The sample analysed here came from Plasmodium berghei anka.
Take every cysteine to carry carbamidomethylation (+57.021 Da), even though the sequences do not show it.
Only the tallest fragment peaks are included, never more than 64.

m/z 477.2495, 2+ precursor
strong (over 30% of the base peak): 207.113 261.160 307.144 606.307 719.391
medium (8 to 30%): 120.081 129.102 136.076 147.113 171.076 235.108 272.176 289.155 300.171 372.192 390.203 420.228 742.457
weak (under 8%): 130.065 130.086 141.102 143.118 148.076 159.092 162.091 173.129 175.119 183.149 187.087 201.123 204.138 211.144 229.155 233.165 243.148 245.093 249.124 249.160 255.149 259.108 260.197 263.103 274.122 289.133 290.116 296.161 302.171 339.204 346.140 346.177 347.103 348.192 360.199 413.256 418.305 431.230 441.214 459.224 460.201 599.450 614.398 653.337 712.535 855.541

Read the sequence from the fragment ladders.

In neutral form, the 2+ precursor at m/z 477.2495 has a mass of 952.484 Da.

y ions, from the C-terminus, starting at water plus a proton (19.018):
y1 147.113: +128.095 = K
y2 307.144: +160.031 = C(+57.02)
y3 420.228: +113.084 = L/I
y4 606.307: +186.079 = W
y5 719.391: +113.084 = L/I
End of the y ladder to MH+: 234.10 = a gap that fits A + Y, or F + S, or H + P (order open)

b ladder from the N-terminus, baseline proton = 1.007:
b2 235.108: +234.101 = a gap that fits A + Y, or F + S, or H + P (order open)
b3 348.192: +113.084 = L/I

From these steps alone: (234.101 Da)LWLCK. Read L as L or I.

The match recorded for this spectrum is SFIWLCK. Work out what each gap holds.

The gap of 234.101 is SF, calculated 234.100.
The peptide's calculated mass is 952.484 Da.

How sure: confident
Matched peaks: a2 at 207.113 | int. FI at 261.160 | y4 at 606.307 | y2 at 307.144 | y5 at 719.391 | y3 at 420.228 | b2 at 235.108 | imm(F) at 120.081 | int. IW at 300.171 | int. IW-CO at 272.176 | y1 at 147.113 | y1-H2O at 129.102 | y1-NH3 at 130.086 | int. LC at 274.122 | imm(W) at 159.092 | y2-H2O at 289.133 | int. FI-CO at 233.165 | int. WLC at 460.201 | b3 at 348.192 | int. IWL at 413.256 | y5 2+ at 360.199 | y2-NH3 at 290.116